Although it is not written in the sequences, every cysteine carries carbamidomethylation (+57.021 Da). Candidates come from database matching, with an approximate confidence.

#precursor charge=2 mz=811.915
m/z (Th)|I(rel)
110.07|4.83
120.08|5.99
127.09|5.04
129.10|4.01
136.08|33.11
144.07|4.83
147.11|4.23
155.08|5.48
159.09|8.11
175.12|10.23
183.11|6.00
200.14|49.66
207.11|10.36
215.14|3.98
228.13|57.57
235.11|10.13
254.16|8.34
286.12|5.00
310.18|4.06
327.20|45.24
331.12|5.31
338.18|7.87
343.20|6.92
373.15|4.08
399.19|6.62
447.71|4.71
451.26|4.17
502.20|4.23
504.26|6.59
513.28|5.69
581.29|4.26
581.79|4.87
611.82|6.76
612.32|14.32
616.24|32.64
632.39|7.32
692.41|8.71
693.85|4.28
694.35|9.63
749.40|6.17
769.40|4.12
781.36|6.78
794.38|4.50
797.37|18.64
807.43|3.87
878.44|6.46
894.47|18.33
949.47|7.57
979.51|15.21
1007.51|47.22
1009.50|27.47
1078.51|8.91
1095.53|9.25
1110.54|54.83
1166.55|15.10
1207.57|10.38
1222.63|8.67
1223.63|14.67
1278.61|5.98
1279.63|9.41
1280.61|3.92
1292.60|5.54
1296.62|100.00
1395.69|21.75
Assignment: NLVWTDSDQLLYR, 0.99
Modified residues: none
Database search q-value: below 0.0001
Protein's organism: Mus musculus
Neutral mass: 1621.815 Da
Stretches of unproven order: N1-L2, Q9-L10
Assignments:
136.08,Imm-Y
159.09,Imm-W
175.12,y1
200.14,a2
228.13,b2
310.18,b3-NH3
327.20,b3
331.12,internal-SDQ
338.18,y2
451.26,y3
513.28,b4
692.41,y5
807.43,y6
894.47,y7
1009.50,y8
1110.54,y9
1278.61,y10-H2O
1296.62,y10
1395.69,y11

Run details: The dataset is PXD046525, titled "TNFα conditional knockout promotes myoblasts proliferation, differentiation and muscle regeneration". The specimen is from Mus musculus. The sample: material: primary myoblasts; genotype: floxed control (Tnf flox); time: 2 days differentiation; extract: nuclear protein fraction. Digested with trypsin. Recorded with HCD fragmentation (instrument: Orbitrap Exploris 480).